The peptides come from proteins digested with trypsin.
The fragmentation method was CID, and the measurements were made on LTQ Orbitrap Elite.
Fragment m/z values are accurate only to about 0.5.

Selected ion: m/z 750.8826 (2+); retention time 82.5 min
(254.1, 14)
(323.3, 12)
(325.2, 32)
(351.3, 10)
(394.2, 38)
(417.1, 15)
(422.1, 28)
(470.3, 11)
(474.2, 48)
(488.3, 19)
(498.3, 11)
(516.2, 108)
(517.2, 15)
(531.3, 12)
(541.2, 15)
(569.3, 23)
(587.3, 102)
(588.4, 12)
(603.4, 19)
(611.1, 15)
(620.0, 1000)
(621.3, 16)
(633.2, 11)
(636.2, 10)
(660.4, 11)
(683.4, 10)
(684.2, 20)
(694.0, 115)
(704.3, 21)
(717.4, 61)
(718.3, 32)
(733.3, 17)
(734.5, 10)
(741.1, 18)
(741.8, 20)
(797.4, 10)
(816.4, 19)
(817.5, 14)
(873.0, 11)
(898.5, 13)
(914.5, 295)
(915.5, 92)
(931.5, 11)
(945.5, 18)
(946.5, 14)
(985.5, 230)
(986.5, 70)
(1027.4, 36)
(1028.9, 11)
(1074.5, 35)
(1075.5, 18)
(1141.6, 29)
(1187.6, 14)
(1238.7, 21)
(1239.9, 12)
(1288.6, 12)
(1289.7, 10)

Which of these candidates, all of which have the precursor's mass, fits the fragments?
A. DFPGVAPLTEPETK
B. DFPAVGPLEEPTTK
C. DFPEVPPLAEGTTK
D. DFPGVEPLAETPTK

A
Counting the matched b and y ions gives 16 for A, 9 for B, 5 for C and 6 for D.

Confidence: 0.99
Marked peaks:
474.2	y4
516.2	b5
517.2	b5+i
569.3	b6-H2O
587.3	b6
588.4	b6+i
620.0	y12²⁺
684.2	b7
704.3	y6
914.5	y8
915.5	y8+i
985.5	y9
986.5	y9+i
1027.4	b10
1141.6	y11
1238.7	y12